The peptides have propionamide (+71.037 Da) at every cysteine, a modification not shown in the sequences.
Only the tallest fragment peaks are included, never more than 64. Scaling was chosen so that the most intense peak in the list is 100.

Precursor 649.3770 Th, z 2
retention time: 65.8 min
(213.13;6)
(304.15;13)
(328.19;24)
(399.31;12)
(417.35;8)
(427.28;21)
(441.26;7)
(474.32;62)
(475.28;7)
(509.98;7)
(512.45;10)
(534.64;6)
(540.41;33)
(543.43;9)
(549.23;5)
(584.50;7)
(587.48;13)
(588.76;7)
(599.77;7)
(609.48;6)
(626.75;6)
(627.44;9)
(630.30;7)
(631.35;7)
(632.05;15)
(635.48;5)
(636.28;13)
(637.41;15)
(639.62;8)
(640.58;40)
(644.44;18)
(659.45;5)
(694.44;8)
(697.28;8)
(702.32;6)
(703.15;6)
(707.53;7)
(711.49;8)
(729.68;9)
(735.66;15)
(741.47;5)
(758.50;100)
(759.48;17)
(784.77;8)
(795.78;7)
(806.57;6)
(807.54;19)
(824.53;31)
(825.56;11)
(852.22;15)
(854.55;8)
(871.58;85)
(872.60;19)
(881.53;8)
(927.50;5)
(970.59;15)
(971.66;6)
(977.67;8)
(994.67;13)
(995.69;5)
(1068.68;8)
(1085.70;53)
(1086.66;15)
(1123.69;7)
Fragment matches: [(213.13, "b2+"), (304.15, "y2+"), (328.19, "b3+"), (399.31, "a4+ or y3-H2O+"), (417.35, "y3+"), (427.28, "b4+"), (474.32, "y4+"), (475.28, "y4+ isotope"), (512.45, "a5+"), (540.41, "b5+"), (543.43, "y10++"), (587.48, "y5+"), (627.44, "y6-NH3+"), (637.41, "b6-NH3+"), (640.58, "precursor-H2O++"), (644.44, "y6+"), (694.44, "b7-NH3+"), (711.49, "b7+"), (741.47, "y7-NH3+"), (758.50, "y7+"), (759.48, "y7+ isotope"), (806.57, "b8-H2O+"), (807.54, "b8-NH3+"), (824.53, "b8+"), (825.56, "b8+ isotope"), (854.55, "y8-NH3+"), (871.58, "y8+"), (872.60, "y8+ isotope"), (881.53, "b9+"), (970.59, "y9+"), (971.66, "y9+ isotope"), (977.67, "b10-NH3+"), (994.67, "b10+"), (995.69, "b10+ isotope"), (1068.68, "y10-NH3+"), (1085.70, "y10+"), (1086.66, "y10+ isotope"), (1123.69, "b11+")]
Assignment: VLDVLNGLGIER (prob. 0.99)
Modifications: none
Intensity explained: 79%
Bond coverage: 10 of 11
Observed mass: 1296.739 Da
Order not fixed by the main ion series: V1-L2

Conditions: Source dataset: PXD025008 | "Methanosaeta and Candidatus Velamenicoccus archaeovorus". Protease: trypsin. Instrument = LTQ Orbitrap Velos; fragmentation = CID. MS2 resolution: low (0.5 m/z tolerance).